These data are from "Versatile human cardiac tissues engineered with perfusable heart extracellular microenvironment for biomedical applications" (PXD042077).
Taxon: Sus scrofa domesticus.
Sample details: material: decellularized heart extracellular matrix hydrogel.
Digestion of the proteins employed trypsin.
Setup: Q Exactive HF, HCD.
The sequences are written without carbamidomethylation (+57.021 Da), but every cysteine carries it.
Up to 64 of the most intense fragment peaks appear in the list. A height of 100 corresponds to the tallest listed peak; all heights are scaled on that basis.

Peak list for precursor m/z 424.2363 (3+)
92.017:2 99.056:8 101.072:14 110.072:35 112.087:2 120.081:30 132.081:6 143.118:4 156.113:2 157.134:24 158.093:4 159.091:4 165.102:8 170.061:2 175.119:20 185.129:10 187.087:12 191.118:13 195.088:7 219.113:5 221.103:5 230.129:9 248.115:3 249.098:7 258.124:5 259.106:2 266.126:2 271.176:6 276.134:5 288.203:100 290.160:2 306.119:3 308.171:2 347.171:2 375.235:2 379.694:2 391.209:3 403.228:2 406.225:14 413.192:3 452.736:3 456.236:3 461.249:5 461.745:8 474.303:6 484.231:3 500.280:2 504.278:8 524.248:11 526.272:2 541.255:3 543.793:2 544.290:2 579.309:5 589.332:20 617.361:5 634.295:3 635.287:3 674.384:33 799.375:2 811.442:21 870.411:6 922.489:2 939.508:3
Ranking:
1) IAFQHGITDLR - almost certain, 99%
Mods: none
Chemical formula: C57H91N17O16
Calculated monoisotopic mass: 1269.6830 Da
Cleavages seen: 10 of 10
Order not fixed by the main ion series: none
Peak labels:
101.072 → immonium Q
110.072 → immonium H
112.087 → immonium R-NH3
120.081 → immonium F
157.134 → a2
158.093 → y1-NH3
175.119 → y1
185.129 → b2
191.118 → internal AF-CO
195.088 → internal HG
219.113 → internal AF
266.126 → internal QH
271.176 → y2-NH3
276.134 → internal FQ
288.203 → y2
308.171 → internal HGI
347.171 → internal AFQ
403.228 → y3
406.225 → y7(2+)
413.192 → internal FQH
461.249 → y8-H2O(2+)
461.745 → y8-NH3(2+)
484.231 → internal AFQH
504.278 → y4
543.793 → y9(2+)
544.290 → y9(2+) 13C
579.309 → y10(2+)
617.361 → y5
674.384 → y6
811.442 → y7
939.508 → y8